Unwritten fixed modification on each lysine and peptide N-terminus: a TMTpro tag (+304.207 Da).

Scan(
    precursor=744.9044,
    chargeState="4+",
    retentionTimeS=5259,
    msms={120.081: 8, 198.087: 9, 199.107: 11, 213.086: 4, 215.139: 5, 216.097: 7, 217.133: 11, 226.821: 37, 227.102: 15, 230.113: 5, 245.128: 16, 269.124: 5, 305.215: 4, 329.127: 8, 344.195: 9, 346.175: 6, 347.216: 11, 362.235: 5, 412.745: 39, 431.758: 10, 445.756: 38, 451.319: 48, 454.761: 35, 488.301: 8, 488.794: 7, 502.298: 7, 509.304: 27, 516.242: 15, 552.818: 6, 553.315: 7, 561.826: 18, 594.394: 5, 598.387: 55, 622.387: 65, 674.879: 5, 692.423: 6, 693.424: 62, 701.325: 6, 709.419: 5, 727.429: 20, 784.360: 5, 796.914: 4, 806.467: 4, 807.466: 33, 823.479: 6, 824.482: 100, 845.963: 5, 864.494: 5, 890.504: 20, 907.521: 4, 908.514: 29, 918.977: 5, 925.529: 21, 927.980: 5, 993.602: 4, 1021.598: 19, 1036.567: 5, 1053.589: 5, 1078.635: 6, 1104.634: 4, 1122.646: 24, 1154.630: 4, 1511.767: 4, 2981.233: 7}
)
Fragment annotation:
y1+ +K 451.319
y2+ +F 598.387
y3+ +E 727.429
y4+ +P 824.482
y4++ 412.745
y5+ +T 925.529
y6+ +Q 1053.589
y7+ +T 1154.630
y11+ 1511.767
y14++ +PFV 927.980
b1+ +G 362.235
b2+ +F 509.304
b3+ +I 622.387
b4+ +A 693.424
b5+ +N 807.466
b6+ +T 908.514
b7+ +L 1021.598
b8+ +T 1122.646
y3-H2O+ 709.419
y4-H2O+ 806.467
y5-H2O+ 907.521
y6-NH3+ 1036.567
y12-H2O++ 796.914
y14-H2O++ 918.977
b6-H2O+ 890.504
b8-H2O+ 1104.634
a3+ 594.394
a7+ 993.602
internal NT-H2O 198.087
internal TP 199.107
internal TL 215.139
internal NT 216.097
internal PF-CO 217.133
internal PE 227.102
internal TQ 230.113
internal PF 245.128
internal PFV 344.195
internal TPF 346.175
internal PFVGD 516.242
immonium F 120.081
intact tag 305.215
Peptide call: GFIANTLTPFVGDANTQTPEFK
Match confidence: secure
Other contenders: none
Elemental formula: C124[13C]14H212N28[15N]4O40; Calculated mass: 2975.5890 Da; Precursor mass error: -0.2 ppm; Bond coverage: 16 of 21; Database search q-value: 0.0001; Neutral mass: 2975.588 Da; Residues the ladder does not order: P9-V11, G12-N15

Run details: For digestion, trypsin was used. Which instrument? Orbitrap Fusion Lumos.